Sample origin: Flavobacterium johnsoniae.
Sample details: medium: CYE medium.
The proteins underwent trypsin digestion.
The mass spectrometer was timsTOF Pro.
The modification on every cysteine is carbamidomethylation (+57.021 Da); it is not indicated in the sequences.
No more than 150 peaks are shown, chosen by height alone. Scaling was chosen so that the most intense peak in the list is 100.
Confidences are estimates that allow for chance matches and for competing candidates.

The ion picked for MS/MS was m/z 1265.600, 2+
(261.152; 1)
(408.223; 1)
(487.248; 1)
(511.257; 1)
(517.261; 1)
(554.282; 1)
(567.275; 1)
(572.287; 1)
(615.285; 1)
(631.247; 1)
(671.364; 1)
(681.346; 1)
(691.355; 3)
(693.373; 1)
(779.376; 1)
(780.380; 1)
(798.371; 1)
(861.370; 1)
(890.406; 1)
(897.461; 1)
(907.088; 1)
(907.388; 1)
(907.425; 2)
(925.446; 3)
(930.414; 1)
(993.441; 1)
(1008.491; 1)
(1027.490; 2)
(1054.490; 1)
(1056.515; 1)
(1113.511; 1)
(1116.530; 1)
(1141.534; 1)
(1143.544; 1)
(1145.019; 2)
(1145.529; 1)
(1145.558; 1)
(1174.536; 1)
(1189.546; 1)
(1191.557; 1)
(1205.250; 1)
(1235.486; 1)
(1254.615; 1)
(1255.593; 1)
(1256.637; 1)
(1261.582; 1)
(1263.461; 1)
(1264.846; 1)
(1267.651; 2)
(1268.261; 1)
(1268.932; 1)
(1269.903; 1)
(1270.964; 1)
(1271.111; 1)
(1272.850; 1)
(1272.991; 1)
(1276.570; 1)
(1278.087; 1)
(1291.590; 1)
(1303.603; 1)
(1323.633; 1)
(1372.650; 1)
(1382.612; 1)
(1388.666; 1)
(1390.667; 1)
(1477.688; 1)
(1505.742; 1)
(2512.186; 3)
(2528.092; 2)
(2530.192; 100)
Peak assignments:
m/z 261.152: y3 +GGK
m/z 408.223: y4 +F
m/z 691.355: y6 +PW
m/z 907.425: y8 +SE
m/z 1054.490: y9 +F
m/z 1141.534: y10 +S
m/z 1254.615: y11 +L
m/z 1116.530: y19²⁺
m/z 1145.019: y20²⁺ +G
m/z 487.248: b5
m/z 925.446: b8 +YFQ
m/z 1189.546: b10 +TY
m/z 1276.570: b11 +S
m/z 890.406: y8-NH3
m/z 1323.633: y12-H2O
m/z 779.376: b7-H2O
m/z 1008.491: b9-H2O
m/z 1372.650: b12-NH3
m/z 1145.529: y20²⁺ M+1
Putative peptide: LQGSTYFQTYSLSFSEPWFGGK (very likely)
Modified residues: none; Molecular formula: C120H164N26O35; Calculated mass: 2529.1852 Da; Bond coverage: 12 of 21; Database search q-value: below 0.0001; Neutral mass: 2529.185 Da; Residues the ladder does not order: L1-Q2, S4-T5, Y6-Q8, T9-Y10, S15-E16, P17-W18, G20-K22